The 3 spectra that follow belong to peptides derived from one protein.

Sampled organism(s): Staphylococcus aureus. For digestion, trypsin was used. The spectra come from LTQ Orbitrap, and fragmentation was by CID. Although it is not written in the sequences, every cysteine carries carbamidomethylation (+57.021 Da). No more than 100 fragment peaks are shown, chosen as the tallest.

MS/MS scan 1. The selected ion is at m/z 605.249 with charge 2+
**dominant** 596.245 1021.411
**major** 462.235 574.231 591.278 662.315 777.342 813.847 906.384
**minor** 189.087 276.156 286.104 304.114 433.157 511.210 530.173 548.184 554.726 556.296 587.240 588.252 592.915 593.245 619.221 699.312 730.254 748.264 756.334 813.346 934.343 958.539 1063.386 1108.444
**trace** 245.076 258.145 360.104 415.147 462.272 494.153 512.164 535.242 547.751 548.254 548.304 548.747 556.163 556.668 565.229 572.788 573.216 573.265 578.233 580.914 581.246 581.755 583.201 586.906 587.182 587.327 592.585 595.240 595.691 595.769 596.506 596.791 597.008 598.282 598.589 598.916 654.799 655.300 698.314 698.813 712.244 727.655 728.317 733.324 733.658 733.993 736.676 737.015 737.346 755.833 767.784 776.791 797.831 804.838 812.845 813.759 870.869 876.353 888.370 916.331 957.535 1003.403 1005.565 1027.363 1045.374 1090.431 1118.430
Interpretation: TSDEDAEWEK
Confidence: high, 99%
Runners-up: n/a
Peak labels: y_2 +EK (276.156), y_3 +W (462.235), y_4 +E (591.278), y_5 +A (662.315), y_6 +D (777.342), y_7 +E (906.384), y_8 +D (1021.411), y_8(2+) (511.210), y_9 +S (1108.444), y_9(2+) (554.726), b_2 +TS (189.087), b_3 +D (304.114), b_4 +E (433.157), b_5 +D (548.184), b_6 +A (619.221), b_7 +E (748.264), b_8 +W (934.343), b_9 +E (1063.386), y_2-H2O (258.145), y_4-H2O (573.265), y_7-H2O (888.370), y_8-H2O (1003.403), y_9-H2O (1090.431), b_3-H2O (286.104), b_4-H2O (415.147), b_5-H2O (530.173), b_7-H2O (730.254), b_8-H2O (916.331), b_9-H2O (1045.374), prec-H2O(2+) (596.245), int DE (245.076), int DED (360.104)

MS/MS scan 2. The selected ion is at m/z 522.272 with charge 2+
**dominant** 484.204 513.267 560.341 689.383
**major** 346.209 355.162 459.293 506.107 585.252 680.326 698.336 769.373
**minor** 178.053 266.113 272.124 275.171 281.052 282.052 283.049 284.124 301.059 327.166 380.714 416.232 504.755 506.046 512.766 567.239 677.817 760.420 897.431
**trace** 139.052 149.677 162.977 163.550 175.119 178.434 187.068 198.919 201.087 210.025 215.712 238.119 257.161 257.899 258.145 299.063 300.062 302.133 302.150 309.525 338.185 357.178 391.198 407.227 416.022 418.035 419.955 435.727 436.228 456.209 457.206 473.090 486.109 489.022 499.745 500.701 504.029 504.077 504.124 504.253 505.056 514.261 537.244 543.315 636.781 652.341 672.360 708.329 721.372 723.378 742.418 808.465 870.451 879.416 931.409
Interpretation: (pyro)-QTAAETLAQK
Confidence: high, 99%
Runners-up: n/a
Peak labels: y_2 +QK (275.171), y_3 +A (346.209), y_4 +L (459.293), y_5 +T (560.341), y_6 +E (689.383), y_7 +A (760.420), y_7(2+) (380.714), y_8(2+) +A (416.232), b_3 +(pyro)-QTA (284.124), b_4 +A (355.162), b_5 +E (484.204), b_6 +T (585.252), b_7 +L (698.336), b_8 +A (769.373), b_9 +Q (897.431), y_2-H2O (257.161), y_2-NH3 (258.145), y_5-NH3 (543.315), y_6-NH3 (672.360), y_8-H2O(2+) (407.227), b_3-H2O (266.113), b_6-H2O (567.239), b_7-H2O (680.326), b_9-H2O (879.416), a_4 (327.166), a_5 (456.209), prec-H2O(2+) (513.267), int AE (201.087), int AAE (272.124), int AET (302.133)

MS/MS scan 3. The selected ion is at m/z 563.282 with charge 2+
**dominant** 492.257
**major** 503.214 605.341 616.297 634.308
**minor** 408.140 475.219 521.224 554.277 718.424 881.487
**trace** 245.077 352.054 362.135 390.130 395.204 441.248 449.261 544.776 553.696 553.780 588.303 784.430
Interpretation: EDYILPGYR
Confidence: high, 99%
Runners-up: n/a
Peak labels: y_3 +GYR (395.204), y_4 +P (492.257), y_5 +L (605.341), y_6 +I (718.424), y_7 +Y (881.487), y_7(2+) (441.248), b_2 +ED (245.077), b_3 +Y (408.140), b_4 +I (521.224), b_5 +L (634.308), b_3-H2O (390.130), b_4-H2O (503.214), b_5-H2O (616.297), prec-H2O(2+) (554.277)

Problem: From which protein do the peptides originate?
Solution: Pyruvate dehydrogenase E1 component subunit alpha (pdhA, P60089).

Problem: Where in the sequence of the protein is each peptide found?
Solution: EDYILPGYR (97-105), QTAAETLAQK (215-224), TSDEDAEWEK (285-294).

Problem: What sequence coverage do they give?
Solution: 8% (29 of 370 residues).